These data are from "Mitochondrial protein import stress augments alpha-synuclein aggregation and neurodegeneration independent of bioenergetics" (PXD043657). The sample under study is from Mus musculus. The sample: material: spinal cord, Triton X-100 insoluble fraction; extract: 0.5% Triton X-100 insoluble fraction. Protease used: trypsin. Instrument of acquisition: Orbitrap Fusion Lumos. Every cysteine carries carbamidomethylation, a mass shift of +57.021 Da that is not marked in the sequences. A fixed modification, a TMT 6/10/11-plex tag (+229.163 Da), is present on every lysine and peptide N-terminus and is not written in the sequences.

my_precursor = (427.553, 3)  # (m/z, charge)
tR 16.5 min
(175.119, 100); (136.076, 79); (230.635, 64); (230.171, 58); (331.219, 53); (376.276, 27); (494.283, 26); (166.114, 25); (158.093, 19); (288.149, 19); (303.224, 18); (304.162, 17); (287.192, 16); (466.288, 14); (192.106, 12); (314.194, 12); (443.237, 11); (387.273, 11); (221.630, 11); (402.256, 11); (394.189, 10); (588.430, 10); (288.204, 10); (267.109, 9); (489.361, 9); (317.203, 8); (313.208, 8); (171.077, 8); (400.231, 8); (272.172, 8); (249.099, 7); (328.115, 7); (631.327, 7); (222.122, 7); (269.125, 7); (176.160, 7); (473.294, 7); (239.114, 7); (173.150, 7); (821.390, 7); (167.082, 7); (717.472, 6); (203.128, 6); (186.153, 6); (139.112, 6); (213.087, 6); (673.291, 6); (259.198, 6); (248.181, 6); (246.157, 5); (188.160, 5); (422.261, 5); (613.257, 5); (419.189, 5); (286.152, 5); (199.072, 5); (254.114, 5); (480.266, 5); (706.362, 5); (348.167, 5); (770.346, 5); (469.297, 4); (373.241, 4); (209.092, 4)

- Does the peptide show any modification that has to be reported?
  Negative.

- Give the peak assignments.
  - 175.119: y1 +R
- 166.114: y2(2+) +R
- 230.635: y3(2+) +E
- 288.149: y4(2+) +D
- 394.189: y6(2+) +PD
- 331.219: b1 +T
- 494.283: b2 +Y
- 706.362: b4 +PD
- 821.390: b5 +D
- 158.093: y1-17
- 313.208: y2-18
- 314.194: y2-17
- 443.237: y3-17
- 221.630: y3-18(2+)
- 222.122: y3-17(2+)
- 673.291: y5-17
- 770.346: y6-17
- 303.224: a1
- 466.288: a2
- 213.087: internal PD
- 286.152: internal ER
- 328.115: internal PDD
- 613.257: internal PDDER
- 136.076: immonium Y
- 230.171: cleaved tag

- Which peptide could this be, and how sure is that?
    TYPDDERR, almost certain

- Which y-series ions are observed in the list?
  y1, y2, y3, y4 and y6.

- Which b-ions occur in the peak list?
  b1, b2, b4 and b5.

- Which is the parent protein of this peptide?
  Anillin (Anln, Q8K298), residues 1015 to 1022.